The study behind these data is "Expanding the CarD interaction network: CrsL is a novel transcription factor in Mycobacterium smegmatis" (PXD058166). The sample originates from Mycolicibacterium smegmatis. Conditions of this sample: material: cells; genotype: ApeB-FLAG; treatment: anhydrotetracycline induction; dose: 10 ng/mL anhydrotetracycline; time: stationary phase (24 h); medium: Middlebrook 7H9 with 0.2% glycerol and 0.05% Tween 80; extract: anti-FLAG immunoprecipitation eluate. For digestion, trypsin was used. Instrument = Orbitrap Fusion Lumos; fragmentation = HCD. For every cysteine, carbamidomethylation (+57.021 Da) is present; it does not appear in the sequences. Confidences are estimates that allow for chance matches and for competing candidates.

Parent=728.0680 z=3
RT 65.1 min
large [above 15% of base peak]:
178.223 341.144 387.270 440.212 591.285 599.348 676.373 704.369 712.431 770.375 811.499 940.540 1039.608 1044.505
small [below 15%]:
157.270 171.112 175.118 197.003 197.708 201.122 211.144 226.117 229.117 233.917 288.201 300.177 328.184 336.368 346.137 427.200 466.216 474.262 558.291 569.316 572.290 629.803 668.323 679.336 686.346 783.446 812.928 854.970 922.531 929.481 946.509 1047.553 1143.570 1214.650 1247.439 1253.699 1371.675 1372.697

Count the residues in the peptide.
19 residues in total.

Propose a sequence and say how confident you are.
GRDYVIPQDVVEVIPDVLR, probability 0.99

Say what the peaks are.
175.12: y1+
201.12: internal VE-CO
211.14: internal IP
226.12: internal PQ
229.12: internal VE
288.20: y2+
300.18: y5++
328.18: internal VVE
341.14: internal PQD
387.27: y3+
440.21: internal PQDV
572.29: b10++
591.29: b5+
599.35: y5+
668.32: internal PQDVVE
676.37: a6+
686.35: b12++
704.37: b6+
712.43: y6+
811.50: y7+
922.53: y8-H2O+
929.48: b8+
940.54: y8+
1039.61: y9+
1044.51: b9+
1143.57: b10+
1253.70: y11+
1371.68: b12+

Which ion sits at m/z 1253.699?
The ion y11+ gives the peak at m/z 1253.699; it corresponds to the last 11 residues (DVVEVIPDVLR), charge 1+.

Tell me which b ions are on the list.
b5, b6, b8, b9, b10 and b12.

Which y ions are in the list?
y1, y2, y3, y5, y6, y7, y8, y9 and y11.